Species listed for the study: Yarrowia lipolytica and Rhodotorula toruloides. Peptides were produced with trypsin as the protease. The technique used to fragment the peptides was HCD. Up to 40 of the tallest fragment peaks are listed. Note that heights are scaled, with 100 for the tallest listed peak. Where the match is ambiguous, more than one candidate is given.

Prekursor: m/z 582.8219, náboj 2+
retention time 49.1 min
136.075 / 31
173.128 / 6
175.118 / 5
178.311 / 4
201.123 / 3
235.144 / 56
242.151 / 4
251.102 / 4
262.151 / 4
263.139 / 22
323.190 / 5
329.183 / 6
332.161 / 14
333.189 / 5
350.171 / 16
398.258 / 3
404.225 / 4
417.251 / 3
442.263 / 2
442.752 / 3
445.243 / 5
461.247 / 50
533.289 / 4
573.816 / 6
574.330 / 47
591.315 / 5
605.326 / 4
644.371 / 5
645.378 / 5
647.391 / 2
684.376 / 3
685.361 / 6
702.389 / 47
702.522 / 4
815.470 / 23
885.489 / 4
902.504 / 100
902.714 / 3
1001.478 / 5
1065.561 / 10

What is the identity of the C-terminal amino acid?
Arginine (R).

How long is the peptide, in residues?
11 amino acid residues.

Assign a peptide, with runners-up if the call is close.
1. VYSLQLGAASR, 0.99

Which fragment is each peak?
* 136.075 = imm Y
* 173.128 = internal SL-28
* 175.118 = y1
* 201.123 = internal SL
* 235.144 = a2
* 242.151 = internal LQ
* 251.102 = internal YS
* 262.151 = y2
* 263.139 = b2
* 329.183 = internal SLQ
* 332.161 = b3-18
* 333.189 = y3
* 350.171 = b3
* 404.225 = y4
* 442.263 = internal SLQL
* 442.752 = y9-18^2
* 445.243 = b4-18
* 461.247 = y5
* 533.289 = y10^2
* 573.816 = p-18^2
* 574.330 = y6
* 591.315 = b5
* 684.376 = y7-18
* 685.361 = y7-17
* 702.389 = y7
* 815.470 = y8
* 885.489 = b9-18
* 902.504 = y9
* 1065.561 = y10

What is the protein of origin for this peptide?
RHTO0S02e12156g1_1 (RHTO0S_02e12156g, A0A061AI25, Rhodotorula toruloides), residues 243 to 253; it is shared, with other genes numbering 1.

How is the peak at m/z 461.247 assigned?
m/z 461.247 is due to y5, that is, the last 5 residues (GAASR), charge 1+.